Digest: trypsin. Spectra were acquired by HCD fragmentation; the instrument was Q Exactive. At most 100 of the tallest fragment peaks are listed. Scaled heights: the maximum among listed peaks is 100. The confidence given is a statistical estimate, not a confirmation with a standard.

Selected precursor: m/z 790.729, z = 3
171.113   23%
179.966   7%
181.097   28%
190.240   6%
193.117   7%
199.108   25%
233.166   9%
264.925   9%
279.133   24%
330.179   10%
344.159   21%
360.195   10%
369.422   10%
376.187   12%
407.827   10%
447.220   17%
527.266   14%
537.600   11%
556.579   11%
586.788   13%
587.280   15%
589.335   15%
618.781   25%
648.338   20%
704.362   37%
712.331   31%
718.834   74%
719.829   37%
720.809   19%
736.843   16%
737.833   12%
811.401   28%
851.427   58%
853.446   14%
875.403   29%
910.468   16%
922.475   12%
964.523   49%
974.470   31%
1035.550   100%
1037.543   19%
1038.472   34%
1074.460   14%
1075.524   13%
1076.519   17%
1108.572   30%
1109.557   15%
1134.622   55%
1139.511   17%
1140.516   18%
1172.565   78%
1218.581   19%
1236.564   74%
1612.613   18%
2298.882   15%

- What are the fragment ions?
  y6	712.331
y7	875.403
y8	1038.472
y9	1139.511
y10	1236.564
y10(2+)	618.781
b5	589.335
b6	704.362
b7	851.427
b8	964.523
b9	1035.550
b10	1134.622
y6-CH4SO	648.338
y7-CH4SO	811.401
y8-CH4SO	974.470
y10-CH4SO	1172.565
y10-CH4SO(2+)	586.788
internal-FLD	376.187
internal-AFLD	447.220
y9 13C	1140.516

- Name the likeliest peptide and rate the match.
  {"KEAFLDFLAVPTYYSM(ox)AM(ox)LK": "almost certain, 99%"}

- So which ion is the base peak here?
  Peak m/z 1035.550 -> b9: the first 9 residues (KEAFLDFLA), charge 1+.

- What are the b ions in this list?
  b5, b6, b7, b8, b9 and b10.

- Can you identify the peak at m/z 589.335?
  At m/z 589.335: b5, corresponding to the first 5 residues (KEAFL), charge 1+.

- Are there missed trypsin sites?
  1, located after K1.